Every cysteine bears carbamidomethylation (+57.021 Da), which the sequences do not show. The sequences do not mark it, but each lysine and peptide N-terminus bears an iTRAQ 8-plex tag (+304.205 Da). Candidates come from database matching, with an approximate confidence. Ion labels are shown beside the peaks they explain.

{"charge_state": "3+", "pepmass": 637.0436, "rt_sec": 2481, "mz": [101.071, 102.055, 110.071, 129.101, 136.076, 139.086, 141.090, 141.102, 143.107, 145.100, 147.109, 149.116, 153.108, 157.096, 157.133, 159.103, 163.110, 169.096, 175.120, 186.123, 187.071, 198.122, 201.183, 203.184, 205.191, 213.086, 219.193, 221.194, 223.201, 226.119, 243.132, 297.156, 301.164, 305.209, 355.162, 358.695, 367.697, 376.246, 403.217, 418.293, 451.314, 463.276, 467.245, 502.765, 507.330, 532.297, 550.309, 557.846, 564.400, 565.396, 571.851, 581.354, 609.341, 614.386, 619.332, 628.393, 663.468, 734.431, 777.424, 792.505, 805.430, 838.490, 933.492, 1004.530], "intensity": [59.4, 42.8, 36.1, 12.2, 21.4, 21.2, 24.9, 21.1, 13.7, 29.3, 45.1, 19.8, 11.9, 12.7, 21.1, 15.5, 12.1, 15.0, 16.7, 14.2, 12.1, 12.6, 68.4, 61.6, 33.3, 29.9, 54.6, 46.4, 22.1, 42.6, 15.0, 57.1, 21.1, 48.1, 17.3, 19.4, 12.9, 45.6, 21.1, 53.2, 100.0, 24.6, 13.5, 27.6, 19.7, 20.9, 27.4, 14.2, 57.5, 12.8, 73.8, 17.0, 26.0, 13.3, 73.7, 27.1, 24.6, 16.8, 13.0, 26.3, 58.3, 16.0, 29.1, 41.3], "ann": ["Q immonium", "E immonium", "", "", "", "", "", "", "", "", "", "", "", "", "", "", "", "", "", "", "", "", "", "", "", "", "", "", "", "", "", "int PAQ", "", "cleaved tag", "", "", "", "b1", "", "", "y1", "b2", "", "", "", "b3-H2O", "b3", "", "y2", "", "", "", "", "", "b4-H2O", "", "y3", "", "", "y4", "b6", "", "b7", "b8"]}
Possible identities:
1. ASSSPAQAIEVIK 99%
Mods: only the fixed ones | Precursor mass error: -2.7 ppm | Bonds covered: 10 of 12 | Neutral mass: 1908.109 Da | Residues whose order the peaks leave open: S4-A6

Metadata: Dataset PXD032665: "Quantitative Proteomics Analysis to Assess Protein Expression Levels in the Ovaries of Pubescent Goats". Origin (species): Capra hircus. The sample: strain: Anhui white goat; material: ovary; itraq mix: prepubertal and pubertal ovaries. Proteins were proteolysed with trypsin. Acquired on Q Exactive HF.